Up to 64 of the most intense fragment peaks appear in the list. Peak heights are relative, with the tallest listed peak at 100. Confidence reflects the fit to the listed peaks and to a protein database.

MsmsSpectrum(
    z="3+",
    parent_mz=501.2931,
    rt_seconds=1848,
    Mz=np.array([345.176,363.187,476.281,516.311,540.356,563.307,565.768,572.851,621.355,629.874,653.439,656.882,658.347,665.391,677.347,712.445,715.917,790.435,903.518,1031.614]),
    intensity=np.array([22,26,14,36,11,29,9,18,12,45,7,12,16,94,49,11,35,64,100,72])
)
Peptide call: ATANIKLLNSIESK
Estimated confidence: 99%
Theoretical neutral mass: 1500.8512 Da | Mass error: +4.2 ppm | Explained intensity: 92% | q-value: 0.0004 | Neutral mass: 1500.857 Da | Order not shown by the fragments: S10-I11, E12-K14
Annotated peaks:
- 903.518: y8
- 665.391: y12²⁺
- 1031.614: y9
- 790.435: y7
- 677.347: y6
- 629.874: y11²⁺
- 516.311: y9²⁺
- 715.917: y13²⁺
- 563.307: y5
- 363.187: y3
- 345.176: y3-H2O
- 572.851: y10²⁺
- 621.355: y11-NH3²⁺
- 656.882: y12-NH3²⁺
- 712.445: b7

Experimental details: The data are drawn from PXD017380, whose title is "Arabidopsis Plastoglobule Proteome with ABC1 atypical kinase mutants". Sample from Arabidopsis thaliana. Recorded for this sample: strain: Col-0; time: 2.5 weeks growth; medium: soil, 16 hour photoperiod. Proteolysis: trypsin. The mass spectrometer was Q Exactive.